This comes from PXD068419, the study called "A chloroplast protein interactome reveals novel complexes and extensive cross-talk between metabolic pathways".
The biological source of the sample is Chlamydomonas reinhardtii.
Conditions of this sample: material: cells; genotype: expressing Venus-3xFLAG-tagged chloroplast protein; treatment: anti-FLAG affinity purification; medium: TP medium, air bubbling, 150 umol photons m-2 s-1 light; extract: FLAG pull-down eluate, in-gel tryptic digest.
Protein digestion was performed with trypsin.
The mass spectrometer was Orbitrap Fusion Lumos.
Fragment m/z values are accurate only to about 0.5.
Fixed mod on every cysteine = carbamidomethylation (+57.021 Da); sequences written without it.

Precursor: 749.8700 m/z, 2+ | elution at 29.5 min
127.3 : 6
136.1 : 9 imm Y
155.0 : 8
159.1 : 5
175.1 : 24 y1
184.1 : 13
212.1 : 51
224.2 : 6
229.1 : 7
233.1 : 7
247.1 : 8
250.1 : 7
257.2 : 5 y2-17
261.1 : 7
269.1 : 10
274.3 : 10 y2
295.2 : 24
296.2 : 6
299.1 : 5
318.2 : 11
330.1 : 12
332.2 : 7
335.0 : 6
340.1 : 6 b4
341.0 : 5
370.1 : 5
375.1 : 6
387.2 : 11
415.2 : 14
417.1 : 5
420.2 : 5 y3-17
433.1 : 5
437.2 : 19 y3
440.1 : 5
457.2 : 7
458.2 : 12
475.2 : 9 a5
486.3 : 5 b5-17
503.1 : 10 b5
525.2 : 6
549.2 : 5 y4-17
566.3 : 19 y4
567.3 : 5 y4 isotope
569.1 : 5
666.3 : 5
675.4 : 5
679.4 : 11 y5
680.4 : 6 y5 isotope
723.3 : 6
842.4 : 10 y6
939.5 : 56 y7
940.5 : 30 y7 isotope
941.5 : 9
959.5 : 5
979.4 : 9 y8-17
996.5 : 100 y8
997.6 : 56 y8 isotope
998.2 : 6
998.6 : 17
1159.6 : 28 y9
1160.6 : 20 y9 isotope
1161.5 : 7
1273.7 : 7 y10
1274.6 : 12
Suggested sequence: AGPNYGPYIEYVR [high]
Modifications: none
Molecular formula: C70H99N17O20
Calculated mass: 1497.7252 Da
Mass error: +0.1 ppm
Cleavages seen: 10 of 12
Protein match: Flagellar associated protein (CHLRE_12g544450v5, A0A2K3D6N5)
Species: Chlamydomonas reinhardtii
Precursor neutral mass: 1497.725 Da
Order taken from the database: A1-P3